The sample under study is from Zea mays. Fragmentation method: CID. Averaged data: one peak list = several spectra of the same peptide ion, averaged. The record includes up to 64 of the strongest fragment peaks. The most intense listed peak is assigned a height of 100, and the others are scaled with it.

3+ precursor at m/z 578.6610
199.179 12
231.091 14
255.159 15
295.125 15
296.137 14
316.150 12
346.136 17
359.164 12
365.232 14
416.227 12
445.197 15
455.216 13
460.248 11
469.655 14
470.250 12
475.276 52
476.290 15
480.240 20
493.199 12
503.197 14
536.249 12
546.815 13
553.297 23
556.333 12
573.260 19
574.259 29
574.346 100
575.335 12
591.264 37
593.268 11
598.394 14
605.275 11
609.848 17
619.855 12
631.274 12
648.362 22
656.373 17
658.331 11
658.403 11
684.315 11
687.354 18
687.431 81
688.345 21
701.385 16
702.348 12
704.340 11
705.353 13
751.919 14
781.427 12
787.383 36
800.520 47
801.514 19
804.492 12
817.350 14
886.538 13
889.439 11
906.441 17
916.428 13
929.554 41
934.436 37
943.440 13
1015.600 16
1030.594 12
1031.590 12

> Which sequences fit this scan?
1. VDTFQITELLVNITK | high

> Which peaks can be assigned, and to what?
TE internal	231.091
b3+	316.150
b4-H2O+	445.197
y4+	475.276
y5-H2O+	556.333
b5-H2O+	573.260
y5+	574.346
b5+	591.264
y6+	687.431
y12-NH3++	701.385
b6+	704.340
y13-NH3++	751.919
b7-H2O+	787.383
y7+	800.520
y7+ 13C	801.514
a8+	906.441
b8-H2O+	916.428
y8+	929.554
b8+	934.436
y9+	1030.594
y9+ 13C	1031.590

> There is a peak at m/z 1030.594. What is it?
The m/z 1030.594 peak is y9+, meaning the last 9 residues (TELLVNITK), charge 1+.

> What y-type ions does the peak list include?
y4, y5, y6, y7, y8 and y9.